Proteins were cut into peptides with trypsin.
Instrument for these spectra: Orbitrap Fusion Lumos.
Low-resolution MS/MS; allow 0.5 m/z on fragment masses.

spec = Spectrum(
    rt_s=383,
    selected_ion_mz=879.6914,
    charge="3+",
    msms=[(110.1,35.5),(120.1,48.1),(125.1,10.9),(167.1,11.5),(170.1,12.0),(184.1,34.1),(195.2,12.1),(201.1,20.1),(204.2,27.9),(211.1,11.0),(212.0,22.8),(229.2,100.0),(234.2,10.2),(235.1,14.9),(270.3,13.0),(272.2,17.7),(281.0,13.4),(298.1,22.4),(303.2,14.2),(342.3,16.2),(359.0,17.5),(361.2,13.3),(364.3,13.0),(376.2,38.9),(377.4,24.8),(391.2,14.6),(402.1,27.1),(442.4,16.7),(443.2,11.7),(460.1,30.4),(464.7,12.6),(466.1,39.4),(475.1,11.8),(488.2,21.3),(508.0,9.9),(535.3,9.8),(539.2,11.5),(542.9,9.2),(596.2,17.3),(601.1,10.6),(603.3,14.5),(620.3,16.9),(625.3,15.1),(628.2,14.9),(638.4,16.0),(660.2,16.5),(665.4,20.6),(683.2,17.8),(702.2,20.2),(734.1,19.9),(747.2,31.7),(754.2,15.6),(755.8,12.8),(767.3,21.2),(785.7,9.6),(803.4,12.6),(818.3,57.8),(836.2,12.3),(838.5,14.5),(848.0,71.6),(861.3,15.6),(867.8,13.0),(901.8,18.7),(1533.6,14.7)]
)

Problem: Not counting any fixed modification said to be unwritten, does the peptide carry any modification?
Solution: Yes, the peptide is modified: carbamidomethylation on C5, carbamidomethylation on C8, carbamidomethylation on C14 and oxidation on M20.

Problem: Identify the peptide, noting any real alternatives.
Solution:
#1 NNFTC[Carbamidomethyl]VAC[Carbamidomethyl]HPTEDC[Carbamidomethyl]IASGHM[Oxidation]DGK (0.99)

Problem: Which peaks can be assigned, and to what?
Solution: y2 204.2, y4 466.1, y5 603.3, y6 660.2, y7 747.2, y8 818.3, y14 1533.6, y14²⁺ 767.3, b2 229.2, b3 376.2, b2-H2O 211.1, b2-NH3 212.0, b4-NH3 460.1, a2 201.1, immonium H 110.1, immonium F 120.1